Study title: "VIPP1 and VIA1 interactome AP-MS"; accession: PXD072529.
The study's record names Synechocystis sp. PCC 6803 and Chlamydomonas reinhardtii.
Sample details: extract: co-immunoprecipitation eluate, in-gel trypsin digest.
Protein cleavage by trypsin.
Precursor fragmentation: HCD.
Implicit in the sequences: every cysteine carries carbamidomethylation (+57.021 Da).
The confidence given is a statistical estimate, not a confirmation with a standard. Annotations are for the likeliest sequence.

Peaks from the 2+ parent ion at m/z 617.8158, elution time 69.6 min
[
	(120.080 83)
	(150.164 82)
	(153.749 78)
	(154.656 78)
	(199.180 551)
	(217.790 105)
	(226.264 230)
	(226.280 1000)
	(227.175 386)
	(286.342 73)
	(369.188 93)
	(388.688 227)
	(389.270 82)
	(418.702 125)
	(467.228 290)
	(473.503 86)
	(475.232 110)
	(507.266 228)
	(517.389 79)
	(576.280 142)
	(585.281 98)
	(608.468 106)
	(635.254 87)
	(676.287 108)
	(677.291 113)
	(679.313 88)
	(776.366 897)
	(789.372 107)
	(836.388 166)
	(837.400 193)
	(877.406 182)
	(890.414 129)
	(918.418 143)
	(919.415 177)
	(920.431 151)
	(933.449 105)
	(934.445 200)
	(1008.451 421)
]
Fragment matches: 120.080 is F immonium, 199.180 is a2+, 227.175 is b2+, 388.688 is y7++, 507.266 is y4+, 679.313 is y6+, 776.366 is y7+, 877.406 is y8+, 1008.451 is y9+
Possible peptides:
1) LLMTPGDQGFR (99%)
Mods: none
Bond coverage: 5 of 10
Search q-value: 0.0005
Source protein: 40S ribosomal protein S6 (CHLRE_09g400650v5, A8J1G8)
Location: 75-85
Observed mass: 1233.617 Da
Residues whose order the peaks leave open: G6-D7, Q8-R11